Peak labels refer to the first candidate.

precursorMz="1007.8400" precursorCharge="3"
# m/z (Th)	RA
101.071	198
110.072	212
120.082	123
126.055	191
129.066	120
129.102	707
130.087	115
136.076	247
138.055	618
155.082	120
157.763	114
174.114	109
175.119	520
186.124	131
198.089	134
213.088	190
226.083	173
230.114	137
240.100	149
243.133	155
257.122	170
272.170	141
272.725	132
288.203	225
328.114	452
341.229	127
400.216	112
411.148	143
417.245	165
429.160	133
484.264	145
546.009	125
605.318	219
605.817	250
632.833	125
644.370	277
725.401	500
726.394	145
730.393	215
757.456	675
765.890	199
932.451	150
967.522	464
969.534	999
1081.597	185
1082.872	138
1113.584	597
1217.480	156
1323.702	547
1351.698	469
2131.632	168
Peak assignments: 175.119 (y1) | 288.203 (y2) | 417.245 (y3) | 644.370 (y6) | 757.456 (y7) | 969.534 (y9) | 1113.584 (y11) | 341.229 (b3) | 725.401 (b7) | 967.522 (b9) | 484.264 (b9 2+) | 605.318 (b11 2+) | 1351.698 (b13) | 400.216 (y3-NH3) | 1323.702 (a13) | 129.066 (int AG) | 213.088 (int PD) | 230.114 (int TQ) | 243.133 (int LE) | 257.122 (int QAG) | 328.114 (int PDD) | 429.160 (int PDDT) | 101.071 (immonium Q) | 605.817 (b11 2+ isotope)
Peptide matches:
  RALQAGQLENQAAPDDTQGSPDLGAVELR via the M+1 peak | 0.90
PTMs: none; Calculated monoisotopic mass: 3019.4959 Da; Backbone bonds with an ion: 12 of 28; Source protein: Serine/threonine-protein kinase N1 (PKN1, Q16512); Protein positions: 186-214; Order taken from the database: R1-L3, Q4-Q7, L8-E9, N10-Q11, P14-Q18, G19-S20, P21-D22, G24-V26

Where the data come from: Taxon: Homo sapiens. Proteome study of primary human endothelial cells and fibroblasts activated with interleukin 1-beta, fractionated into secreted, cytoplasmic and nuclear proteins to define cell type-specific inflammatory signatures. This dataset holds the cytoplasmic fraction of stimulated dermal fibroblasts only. Conditions of this sample: material: primary fibroblasts; treatment: interleukin 1-beta; extract: cytoplasmic fraction; method: Q Exactive, data-dependent, label-free. Digestion was done with trypsin. Fragmentation by HCD.